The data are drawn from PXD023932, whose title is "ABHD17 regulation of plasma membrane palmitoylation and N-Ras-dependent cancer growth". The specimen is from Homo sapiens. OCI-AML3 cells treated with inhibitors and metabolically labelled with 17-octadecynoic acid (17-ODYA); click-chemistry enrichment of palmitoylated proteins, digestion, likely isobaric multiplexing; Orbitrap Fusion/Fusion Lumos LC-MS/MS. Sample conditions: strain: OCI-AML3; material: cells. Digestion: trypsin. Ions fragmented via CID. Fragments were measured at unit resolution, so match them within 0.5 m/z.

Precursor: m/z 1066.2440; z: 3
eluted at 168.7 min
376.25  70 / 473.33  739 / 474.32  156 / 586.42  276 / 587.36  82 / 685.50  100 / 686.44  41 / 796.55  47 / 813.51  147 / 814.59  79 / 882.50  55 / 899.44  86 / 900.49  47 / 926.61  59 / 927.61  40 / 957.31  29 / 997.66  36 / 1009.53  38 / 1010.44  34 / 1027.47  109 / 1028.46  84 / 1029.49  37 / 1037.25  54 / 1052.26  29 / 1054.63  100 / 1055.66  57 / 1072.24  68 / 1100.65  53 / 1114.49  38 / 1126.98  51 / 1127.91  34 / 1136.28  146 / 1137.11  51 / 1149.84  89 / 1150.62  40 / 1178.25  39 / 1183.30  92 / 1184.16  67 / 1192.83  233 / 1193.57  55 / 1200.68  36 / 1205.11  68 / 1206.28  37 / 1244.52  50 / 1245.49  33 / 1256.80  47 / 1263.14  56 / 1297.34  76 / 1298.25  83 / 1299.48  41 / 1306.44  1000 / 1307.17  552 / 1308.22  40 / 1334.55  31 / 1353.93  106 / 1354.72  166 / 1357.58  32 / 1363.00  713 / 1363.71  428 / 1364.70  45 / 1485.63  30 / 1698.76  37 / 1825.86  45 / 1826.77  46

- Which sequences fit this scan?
  NEGVSSVLLGASNADQLMENIGAIQVLPK[+229.1629]
How sure: firm

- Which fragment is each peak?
  376.25 (y1), 473.33 (y2), 474.32 (y2 M+1), 586.42 (y3), 587.36 (y3 M+1), 685.50 (y4), 686.44 (y4 M+1), 796.55 (y5-NH3), 813.51 (y5), 814.59 (y5 M+1), 882.50 (b9-NH3), 899.44 (b9), 900.49 (b9 M+1), 926.61 (y6), 927.61 (y6 M+1), 997.66 (y7), 1009.53 (b11-H2O), 1027.47 (b11), 1028.46 (b11 M+1), 1054.63 (y8), 1055.66 (y8 M+1), 1072.24 (b21++), 1100.65 (b22++), 1114.49 (b12), 1126.98 (b23-H2O++), 1136.28 (b23++), 1149.84 (y20++), 1192.83 (b24++), 1256.80 (b25++), 1263.14 (y22++), 1306.44 (b26++), 1353.93 (b27-H2O++), 1363.00 (b27++)

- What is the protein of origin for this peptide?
  Voltage-gated potassium channel subunit beta-2 (KCNAB2, Q13303), residues 314 to 342.

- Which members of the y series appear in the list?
  y1, y2, y3, y4, y5, y6, y7, y8, y20 and y22.

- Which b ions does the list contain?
  b9, b11, b12, b21, b22, b23, b24, b25, b26 and b27.

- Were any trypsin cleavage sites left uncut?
  None present.